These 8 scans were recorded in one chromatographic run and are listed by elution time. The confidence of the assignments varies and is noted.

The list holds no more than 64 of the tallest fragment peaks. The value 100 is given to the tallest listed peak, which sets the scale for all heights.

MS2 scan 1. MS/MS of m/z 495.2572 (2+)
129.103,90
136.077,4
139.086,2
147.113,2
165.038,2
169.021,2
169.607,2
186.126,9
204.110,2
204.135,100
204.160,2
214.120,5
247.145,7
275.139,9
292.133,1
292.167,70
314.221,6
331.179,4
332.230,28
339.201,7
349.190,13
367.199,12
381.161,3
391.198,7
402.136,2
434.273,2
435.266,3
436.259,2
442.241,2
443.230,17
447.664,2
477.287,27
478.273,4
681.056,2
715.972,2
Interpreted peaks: no assignments
Plausible peptides: unknown

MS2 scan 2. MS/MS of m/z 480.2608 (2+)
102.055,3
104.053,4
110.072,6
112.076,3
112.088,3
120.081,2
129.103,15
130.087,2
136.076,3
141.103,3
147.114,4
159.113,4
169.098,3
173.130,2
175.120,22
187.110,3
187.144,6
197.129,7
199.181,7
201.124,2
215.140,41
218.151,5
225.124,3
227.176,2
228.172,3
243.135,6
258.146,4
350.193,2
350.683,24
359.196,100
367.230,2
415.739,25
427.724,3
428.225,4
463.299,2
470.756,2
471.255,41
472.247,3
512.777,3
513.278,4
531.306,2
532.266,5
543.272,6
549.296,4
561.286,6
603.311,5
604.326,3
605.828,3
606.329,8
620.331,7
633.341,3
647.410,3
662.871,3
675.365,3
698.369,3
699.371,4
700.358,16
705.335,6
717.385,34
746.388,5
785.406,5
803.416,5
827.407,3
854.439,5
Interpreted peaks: 102.055 -> a1 | 104.053 -> Imm-M | 112.088 -> Imm-R-NH3 | 141.103 -> internal-PA-CO | 169.098 -> internal-PA | 175.120 -> y1 | 215.140 -> a2 | 225.124 -> b2-H2O | 243.135 -> b2 | 350.193 -> y6-H2O 2+ | 350.683 -> y6-NH3 2+ | 359.196 -> y6 2+ | 415.739 -> y7 2+ | 471.255 -> precursor-H2O 2+ | 532.266 -> y4-NH3 | 543.272 -> internal-PASMR | 549.296 -> y4 | 603.311 -> y5-NH3 | 620.331 -> y5 | 699.371 -> y6-H2O | 700.358 -> y6-NH3 | 717.385 -> y6 | 785.406 -> b7
Plausible peptides:
1. ELPASMRR (probable, 90%)
Mods: none
Error: +5.4 ppm
Species: Nitratidesulfovibrio vulgaris
Residues whose order the peaks leave open: S5-R7

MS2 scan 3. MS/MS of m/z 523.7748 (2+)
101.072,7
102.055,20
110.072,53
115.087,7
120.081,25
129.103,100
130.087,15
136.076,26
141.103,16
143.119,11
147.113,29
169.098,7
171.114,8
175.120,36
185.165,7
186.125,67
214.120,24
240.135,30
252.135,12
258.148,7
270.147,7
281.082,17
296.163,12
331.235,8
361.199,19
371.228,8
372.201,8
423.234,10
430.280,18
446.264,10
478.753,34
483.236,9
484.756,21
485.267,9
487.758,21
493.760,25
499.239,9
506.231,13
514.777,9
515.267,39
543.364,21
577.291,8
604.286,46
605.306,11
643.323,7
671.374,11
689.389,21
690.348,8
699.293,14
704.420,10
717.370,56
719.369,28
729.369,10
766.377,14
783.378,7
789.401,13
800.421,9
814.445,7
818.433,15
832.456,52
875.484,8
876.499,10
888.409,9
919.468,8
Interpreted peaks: no assignments
Plausible peptides: no peptide assigned

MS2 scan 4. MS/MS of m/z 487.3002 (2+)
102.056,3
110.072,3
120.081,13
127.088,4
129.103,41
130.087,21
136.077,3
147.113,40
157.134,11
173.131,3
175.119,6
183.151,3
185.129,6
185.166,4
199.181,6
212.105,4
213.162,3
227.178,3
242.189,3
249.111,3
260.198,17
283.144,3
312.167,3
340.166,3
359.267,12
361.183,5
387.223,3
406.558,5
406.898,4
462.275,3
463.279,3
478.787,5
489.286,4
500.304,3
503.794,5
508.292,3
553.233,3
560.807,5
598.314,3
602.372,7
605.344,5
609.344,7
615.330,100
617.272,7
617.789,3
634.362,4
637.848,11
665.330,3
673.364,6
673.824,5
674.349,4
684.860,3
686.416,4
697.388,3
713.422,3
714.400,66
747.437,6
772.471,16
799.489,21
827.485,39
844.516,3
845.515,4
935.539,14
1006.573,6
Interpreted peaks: 129.103 -> y1-H2O | 130.087 -> y1-NH3 | 147.113 -> y1 | 185.166 -> internal-VL-CO | 213.162 -> internal-VL | 242.189 -> y2-H2O | 260.198 -> y2 | 359.267 -> y3 | 387.223 -> b3 | 478.787 -> precursor-NH3 2+ | 500.304 -> b4 | 615.330 -> b5 | 714.400 -> b6 | 799.489 -> a7 | 827.485 -> b7
Plausible peptides:
1. RMVLDVLK (likely, 80%)
Apparently also in the isolation window: IAGPNAYGLLKGER, 3+, precursor 486.94. Ions: 175.119 -> y1 | 185.129 -> b2 | 361.183 -> y3 | 772.471 -> y7 | 935.539 -> y8 | 1006.573 -> y9

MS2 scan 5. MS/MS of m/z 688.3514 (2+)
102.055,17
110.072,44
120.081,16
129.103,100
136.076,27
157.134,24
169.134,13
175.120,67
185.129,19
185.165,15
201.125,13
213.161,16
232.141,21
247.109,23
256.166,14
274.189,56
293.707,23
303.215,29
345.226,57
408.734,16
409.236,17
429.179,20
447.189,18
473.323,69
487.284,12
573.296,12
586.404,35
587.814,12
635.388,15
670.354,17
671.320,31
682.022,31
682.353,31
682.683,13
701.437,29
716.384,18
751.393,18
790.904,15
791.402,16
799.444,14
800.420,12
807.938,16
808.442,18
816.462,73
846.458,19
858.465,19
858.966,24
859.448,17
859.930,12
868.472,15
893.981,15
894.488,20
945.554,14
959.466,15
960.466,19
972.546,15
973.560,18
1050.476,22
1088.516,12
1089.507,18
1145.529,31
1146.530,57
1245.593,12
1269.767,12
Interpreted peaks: no assignments
Plausible peptides: not identified

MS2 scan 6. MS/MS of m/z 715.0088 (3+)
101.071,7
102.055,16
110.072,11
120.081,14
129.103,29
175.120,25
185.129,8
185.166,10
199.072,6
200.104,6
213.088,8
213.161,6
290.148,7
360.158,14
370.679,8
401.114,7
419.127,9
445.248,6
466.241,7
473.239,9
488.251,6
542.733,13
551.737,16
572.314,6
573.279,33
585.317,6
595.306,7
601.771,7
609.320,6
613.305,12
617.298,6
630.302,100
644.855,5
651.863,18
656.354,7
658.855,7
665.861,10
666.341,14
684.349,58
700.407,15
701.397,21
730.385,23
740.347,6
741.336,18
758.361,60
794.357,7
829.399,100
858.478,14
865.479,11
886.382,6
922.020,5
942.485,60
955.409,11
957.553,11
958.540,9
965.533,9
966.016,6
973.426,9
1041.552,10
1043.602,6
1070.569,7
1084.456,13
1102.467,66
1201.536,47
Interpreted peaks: no assignments
Plausible peptides: no peptide assigned

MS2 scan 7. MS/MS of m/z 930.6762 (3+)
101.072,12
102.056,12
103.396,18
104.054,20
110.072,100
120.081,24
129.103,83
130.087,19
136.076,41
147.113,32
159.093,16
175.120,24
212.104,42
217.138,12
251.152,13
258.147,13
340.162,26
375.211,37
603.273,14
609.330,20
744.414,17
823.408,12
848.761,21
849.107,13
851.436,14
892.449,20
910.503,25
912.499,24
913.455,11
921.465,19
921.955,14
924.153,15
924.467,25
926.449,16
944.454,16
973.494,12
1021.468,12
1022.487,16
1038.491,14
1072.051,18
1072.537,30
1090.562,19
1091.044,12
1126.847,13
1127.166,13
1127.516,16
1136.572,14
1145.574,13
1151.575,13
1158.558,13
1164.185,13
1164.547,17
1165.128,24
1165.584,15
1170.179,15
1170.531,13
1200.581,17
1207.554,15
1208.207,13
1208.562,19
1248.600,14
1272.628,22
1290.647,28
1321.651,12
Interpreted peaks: no assignments
Plausible peptides: no reliable match

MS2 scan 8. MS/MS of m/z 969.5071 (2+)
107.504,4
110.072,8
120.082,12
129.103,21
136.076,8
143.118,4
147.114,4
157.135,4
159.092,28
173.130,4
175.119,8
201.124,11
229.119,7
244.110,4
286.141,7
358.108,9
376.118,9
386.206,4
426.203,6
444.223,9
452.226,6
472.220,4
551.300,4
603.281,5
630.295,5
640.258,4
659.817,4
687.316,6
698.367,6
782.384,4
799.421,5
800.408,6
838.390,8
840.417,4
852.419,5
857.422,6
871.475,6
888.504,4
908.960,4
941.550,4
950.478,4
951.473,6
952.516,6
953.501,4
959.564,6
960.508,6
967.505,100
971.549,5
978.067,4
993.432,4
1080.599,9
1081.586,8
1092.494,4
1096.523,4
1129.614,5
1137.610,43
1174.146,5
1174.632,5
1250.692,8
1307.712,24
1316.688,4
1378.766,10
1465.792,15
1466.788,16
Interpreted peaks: no assignments
Plausible peptides: no confident match
A peptide near this m/z would explain some peaks: DLGWSAGLGIPATFVNYR, 2+, precursor 969.00. Ions: 175.119 -> y1 | 229.119 -> b2 | 286.141 -> b3 | 452.226 -> y3 | 472.220 -> b4 | 698.367 -> y5 | 967.505 -> y8 | 1137.610 -> y10 | 1250.692 -> y11 | 1307.712 -> y12

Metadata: Species listed for the study: Nitratidesulfovibrio vulgaris str. Hildenborough and Methanococcus maripaludis S2. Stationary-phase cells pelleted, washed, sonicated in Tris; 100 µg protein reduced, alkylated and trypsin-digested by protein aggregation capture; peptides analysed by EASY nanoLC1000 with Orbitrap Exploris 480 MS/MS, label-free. Experimental condition: material: whole cells; medium: CCMA medium, anaerobic, 37 °C; time: stationary phase. Cleaved with trypsin. MS instrument: Orbitrap Exploris 480 | fragmentation: HCD.